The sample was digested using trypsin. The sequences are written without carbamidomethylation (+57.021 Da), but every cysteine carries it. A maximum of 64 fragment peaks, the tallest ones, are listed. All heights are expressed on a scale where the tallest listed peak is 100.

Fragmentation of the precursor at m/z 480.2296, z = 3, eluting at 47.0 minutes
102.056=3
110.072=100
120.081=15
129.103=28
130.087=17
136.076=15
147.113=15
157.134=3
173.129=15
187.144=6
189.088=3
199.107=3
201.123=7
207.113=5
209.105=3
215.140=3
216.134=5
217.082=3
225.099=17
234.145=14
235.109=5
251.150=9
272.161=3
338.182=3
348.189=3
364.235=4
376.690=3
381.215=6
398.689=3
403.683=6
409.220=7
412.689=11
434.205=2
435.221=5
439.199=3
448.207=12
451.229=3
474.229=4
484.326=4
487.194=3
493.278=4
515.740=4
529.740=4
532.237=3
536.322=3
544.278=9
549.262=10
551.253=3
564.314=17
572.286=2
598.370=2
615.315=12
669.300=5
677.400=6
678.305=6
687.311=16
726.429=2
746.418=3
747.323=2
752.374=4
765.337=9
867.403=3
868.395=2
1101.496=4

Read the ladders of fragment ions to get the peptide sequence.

Given a precursor m/z of 480.2296 and a charge of 3+, the neutral mass equals 1437.667 Da.

y-ion ladder, read starting at the C-terminus, from H2O plus a proton (19.018):
y1 147.113: +128.095 = K
y2 234.145: +87.032 = S
y3 381.215: +147.070 = F
y4 544.278: +163.063 = Y
y5 615.315: +71.037 = A
y6 752.374: +137.059 = H
y7 867.403: +115.029 = D
y9 1101.496: +234.093 = a gap consistent with A + Y, or F + S, or H + P
The last y ion falls 337.18 short of MH+, which corresponds to an unassigned stretch

Reading the b ions from the N-terminus, with a proton (1.007) as the start:
b2 225.099: +224.092 = a gap consistent with H + S
b3 338.182: +113.083 = L/I
b4 409.220: +71.038 = A
b5 572.286: +163.066 = Y
b6 687.311: +115.025 = D

Result: {224.092}LAYDHAYFSK, incomplete where a mass is shown. Any L could be I.

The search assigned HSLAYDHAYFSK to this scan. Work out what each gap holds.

224.092: HS, 224.091 by calculation
The whole peptide comes to 1437.668 Da, against 1437.667 measured.

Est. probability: 0.99
Peak annotations: 110.07 Imm-H | 120.08 Imm-F | 129.10 y1-H2O | 130.09 y1-NH3 | 136.08 Imm-Y | 147.11 y1 | 173.13 internal-SL-CO | 201.12 internal-SL | 207.11 internal-AY-CO | 209.11 internal-HA | 216.13 y2-H2O | 225.10 b2 | 234.15 y2 | 235.11 internal-AY | 272.16 internal-SLA | 338.18 b3 | 376.69 y6++ | 381.22 y3 | 403.68 b7-H2O++ | 409.22 b4 | 412.69 b7++ | 434.21 y7++ | 435.22 internal-SLAY | 439.20 b8-H2O++ | 448.21 b8++ | 474.23 parent-H2O+++ | 487.19 internal-AYDH | 515.74 y8++ | 529.74 b9++ | 544.28 y4 | 551.25 y9++ | 572.29 b5 | 615.32 y5 | 669.30 b6-H2O | 687.31 b6 | 752.37 y6 | 867.40 y7 | 1101.50 y9